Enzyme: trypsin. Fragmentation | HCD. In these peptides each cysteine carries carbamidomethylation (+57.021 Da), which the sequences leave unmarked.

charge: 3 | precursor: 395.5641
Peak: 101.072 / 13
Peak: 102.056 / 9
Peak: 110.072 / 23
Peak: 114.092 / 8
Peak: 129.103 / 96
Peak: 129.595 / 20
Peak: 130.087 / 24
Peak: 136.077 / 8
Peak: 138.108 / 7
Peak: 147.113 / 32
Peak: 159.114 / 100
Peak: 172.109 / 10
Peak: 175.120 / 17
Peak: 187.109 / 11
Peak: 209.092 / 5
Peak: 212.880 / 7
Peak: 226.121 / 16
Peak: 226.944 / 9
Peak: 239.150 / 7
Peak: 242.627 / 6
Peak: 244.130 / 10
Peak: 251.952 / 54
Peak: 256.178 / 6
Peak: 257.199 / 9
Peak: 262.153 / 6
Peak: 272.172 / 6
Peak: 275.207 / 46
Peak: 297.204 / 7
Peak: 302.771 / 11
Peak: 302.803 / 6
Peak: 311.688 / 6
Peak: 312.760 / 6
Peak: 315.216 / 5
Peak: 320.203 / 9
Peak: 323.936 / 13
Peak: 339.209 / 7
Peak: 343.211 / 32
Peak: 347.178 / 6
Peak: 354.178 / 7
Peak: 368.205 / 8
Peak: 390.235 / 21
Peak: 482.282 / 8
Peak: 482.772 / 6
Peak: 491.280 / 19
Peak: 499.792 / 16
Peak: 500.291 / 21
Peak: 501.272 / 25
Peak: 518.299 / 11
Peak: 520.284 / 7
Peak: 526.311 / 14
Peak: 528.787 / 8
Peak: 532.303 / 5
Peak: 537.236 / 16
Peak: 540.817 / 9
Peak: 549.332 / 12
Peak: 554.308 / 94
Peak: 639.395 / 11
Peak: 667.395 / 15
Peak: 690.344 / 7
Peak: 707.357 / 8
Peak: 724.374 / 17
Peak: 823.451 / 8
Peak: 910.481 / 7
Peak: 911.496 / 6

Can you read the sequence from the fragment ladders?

For precursor m/z 395.5641 and charge 3+: neutral mass 1183.670 Da.

In the y series, reading runs from the C-terminus and begins at water plus a proton (19.018):
y1 147.113: +128.095 = K
y2 275.207: +128.094 = K
y3 390.235: +115.028 = D
y4 518.299: +128.064 = Q
MH+ - last y ion: 666.38 = residues left unassigned

b series, read from the N-terminus, starting from a proton (1.007):
b2 187.109: +186.102 = a gap (could be S + V, in either order)
b3 343.211: +156.102 = R
b5 554.308: +211.097 = a gap (could be N + P, in either order)
b6 667.395: +113.087 = L/I
b8 910.481: +243.086 = a gap (could be D + Q, or E + N, or G + W, in either order)
Beyond the last b ion, up to the whole peptide (MH+, less water): 256.19 = possibly K + K

That gives [186.102 Da]R[211.097 Da]LQDKK; these steps do not settle the rest. I and L are not distinguished.

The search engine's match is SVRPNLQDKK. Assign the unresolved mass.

186.102: SV, 186.100 by calculation
211.097: PN, 211.096 by calculation
Whole peptide: calculated 1183.667 Da, measured 1183.670.

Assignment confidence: 99%
Annotation: immonium Q at 101.07; y1-H2O at 129.10; y2-NH3(2+) at 129.60; y1-NH3 at 130.09; y2(2+) at 138.11; y1 at 147.11; a2 at 159.11; b3(2+) at 172.11; b2 at 187.11; DK internal at 244.13; VR internal at 256.18; y2-H2O at 257.20; y2 at 275.21; a3 at 315.22; b3 at 343.21; RPN internal at 368.21; y3 at 390.24; y8-NH3(2+) at 491.28; y8(2+) at 499.79; y4-H2O at 500.29; y4-NH3 at 501.27; y4 at 518.30; a5 at 526.31; y9-NH3(2+) at 540.82; y9(2+) at 549.33; b5 at 554.31; a6 at 639.40; b6 at 667.40; b8 at 910.48